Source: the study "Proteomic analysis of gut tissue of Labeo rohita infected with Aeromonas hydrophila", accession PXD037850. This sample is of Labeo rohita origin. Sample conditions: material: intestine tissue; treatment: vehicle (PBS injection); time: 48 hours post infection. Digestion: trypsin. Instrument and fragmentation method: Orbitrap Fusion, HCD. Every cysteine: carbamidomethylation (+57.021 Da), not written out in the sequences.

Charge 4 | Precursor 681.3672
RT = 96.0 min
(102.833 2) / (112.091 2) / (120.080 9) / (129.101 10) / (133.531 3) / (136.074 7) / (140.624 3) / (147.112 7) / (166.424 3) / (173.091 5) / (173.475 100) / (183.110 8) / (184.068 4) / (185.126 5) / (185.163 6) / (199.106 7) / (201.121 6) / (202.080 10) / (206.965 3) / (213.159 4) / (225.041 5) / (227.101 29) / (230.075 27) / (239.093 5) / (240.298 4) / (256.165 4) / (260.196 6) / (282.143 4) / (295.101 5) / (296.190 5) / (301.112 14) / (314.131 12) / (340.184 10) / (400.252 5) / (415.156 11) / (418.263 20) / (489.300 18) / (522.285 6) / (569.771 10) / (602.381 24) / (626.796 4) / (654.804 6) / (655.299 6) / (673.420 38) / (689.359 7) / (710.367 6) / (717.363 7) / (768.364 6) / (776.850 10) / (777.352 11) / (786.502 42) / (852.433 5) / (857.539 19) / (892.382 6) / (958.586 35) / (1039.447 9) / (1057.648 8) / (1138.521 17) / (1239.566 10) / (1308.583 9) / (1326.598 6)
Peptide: NDANPATHAFVTSPEIVTALAIAGTLK (99%)
Mods: none
Calculated monoisotopic mass: 2721.4337 Da
Precursor mass error: +2.2 ppm
Bond coverage: 19 of 26
Residues the ladder does not order: N1-D2, P5-A9, P14-E15, G24-T25
Explained peaks:
147.112 y1 +K
260.196 y2 +L
418.263 y4 +GT
489.300 y5 +A
602.381 y6 +I
673.420 y7 +A
786.502 y8 +L
857.539 y9 +A
958.586 y10 +T
1057.648 y11 +V
230.075 b2 +ND
301.112 b3 +A
415.156 b4 +N
892.382 b9
1039.447 b10 +F
1138.521 b11 +V
1239.566 b12 +T
1326.598 b13 +S
776.850 b15(2+) +PE
129.101 y1-H2O
400.252 y4-H2O
201.121 y4-NH3(2+)
1308.583 b13-H2O
654.804 b13-H2O(2+)
202.080 a2
173.091 int. AT
185.126 int. AL
185.163 int. IV-CO
199.106 int. PE-CO
213.159 int. IV
227.101 int. PE
256.165 int. ALA
314.131 int. SPE
340.184 int. PEI
120.080 imm(F)
777.352 b15(2+) 13C